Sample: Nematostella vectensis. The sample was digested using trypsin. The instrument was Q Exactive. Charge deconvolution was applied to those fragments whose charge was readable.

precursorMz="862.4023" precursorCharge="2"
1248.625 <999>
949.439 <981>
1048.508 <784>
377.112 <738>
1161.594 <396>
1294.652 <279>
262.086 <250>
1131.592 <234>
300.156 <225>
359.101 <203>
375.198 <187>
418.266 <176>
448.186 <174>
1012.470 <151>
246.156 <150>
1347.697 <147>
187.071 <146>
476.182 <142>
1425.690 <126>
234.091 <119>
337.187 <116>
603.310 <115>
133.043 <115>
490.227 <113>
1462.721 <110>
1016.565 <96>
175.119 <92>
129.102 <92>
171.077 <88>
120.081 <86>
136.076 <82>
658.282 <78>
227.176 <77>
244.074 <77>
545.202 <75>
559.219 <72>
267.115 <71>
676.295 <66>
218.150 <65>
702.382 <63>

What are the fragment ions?
175.119 [y1]; 246.156 [y2]; 375.198 [y3]; 490.227 [y4]; 603.310 [y5]; 702.382 [y6]; 949.439 [y8]; 1048.508 [y9]; 1161.594 [y10]; 1248.625 [y11]; 1347.697 [y12]; 1462.721 [y13]; 262.086 [b2]; 377.112 [b3]; 476.182 [b4]; 676.295 [b6]; 244.074 [b2-H2O]; 359.101 [b3-H2O]; 545.202 [b5-H2O]; 658.282 [b6-H2O]; 133.043 [a1]; 234.091 [a2]; 448.186 [a4]

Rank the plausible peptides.
C[+57.0215]TDVSLVSC[+57.0215]VLDEAR, probability 99%

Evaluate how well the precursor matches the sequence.
The theoretical m/z is 862.4031, which gives an error of -0.9 ppm.

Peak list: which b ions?
b2, b3, b4 and b6.

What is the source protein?
AP-3 complex subunit delta Mu C-terminal domain-containing protein (NEMVEDRAFT_v1g114236, A7SDI9), residues 132 to 146.

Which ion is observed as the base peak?
Ion y11 is the peak at m/z 1248.625: the last 11 residues (SLVSCVLDEAR), charge 1+.